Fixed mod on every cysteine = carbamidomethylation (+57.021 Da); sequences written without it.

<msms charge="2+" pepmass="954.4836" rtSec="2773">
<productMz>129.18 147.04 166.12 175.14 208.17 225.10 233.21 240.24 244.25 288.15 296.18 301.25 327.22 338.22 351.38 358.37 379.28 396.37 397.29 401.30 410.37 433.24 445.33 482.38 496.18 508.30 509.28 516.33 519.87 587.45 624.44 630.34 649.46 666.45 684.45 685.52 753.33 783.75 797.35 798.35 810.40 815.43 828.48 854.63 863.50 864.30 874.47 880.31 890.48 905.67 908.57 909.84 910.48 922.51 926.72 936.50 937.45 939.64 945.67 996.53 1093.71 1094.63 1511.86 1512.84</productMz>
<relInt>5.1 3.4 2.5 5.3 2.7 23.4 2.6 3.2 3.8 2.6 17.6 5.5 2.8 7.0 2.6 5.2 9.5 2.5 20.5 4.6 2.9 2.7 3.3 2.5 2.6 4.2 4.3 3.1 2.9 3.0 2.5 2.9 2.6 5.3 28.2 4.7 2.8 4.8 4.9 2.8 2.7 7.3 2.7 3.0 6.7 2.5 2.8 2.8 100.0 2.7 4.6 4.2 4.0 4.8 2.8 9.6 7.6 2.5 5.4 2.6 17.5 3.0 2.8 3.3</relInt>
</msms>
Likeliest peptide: SHATPYSAPAAAVPAASGGPK [85%]; else SHATPYSAPAAVAPAASGGPK [15%]
Another sequence also explains some of the peaks.
Modified residues: none
Mass error: -0.6 ppm
Share of listed intensity explained: 46%
Order taken from the database: S1-H2, P5-A8, A12-V13
What each peak is under the best match: y8 684.45 | b2 225.10 | b4 397.29 | b3 296.18 | y13 1093.71 | b4-H2O 379.28 | b8 815.43 | y3 301.25 | precursor-H2O++ 945.67 | y8-H2O 666.45 | y4 358.37 | y1-H2O 129.18 | b8-H2O 797.35 | y8 isotope 685.52 | y11-NH3 908.57 | y2 244.25 | y1 147.04 | y5 445.33 | y17 isotope 1512.84 | y6 516.33 | y13 isotope 1094.63 | y7 587.45 | y10 854.63 | y17 1511.86 | b8-H2O isotope 798.35 | b2-NH3 208.17 | y12 996.53

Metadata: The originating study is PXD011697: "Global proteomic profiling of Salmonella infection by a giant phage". Recorded for this sample: organism: Salmonella enterica serovar Typhimurium; material: cells; medium: M9CA medium with glucose. The digestion used trypsin. The peptides were measured on Orbitrap Fusion Lumos. Fragment tolerance: 0.5 m/z.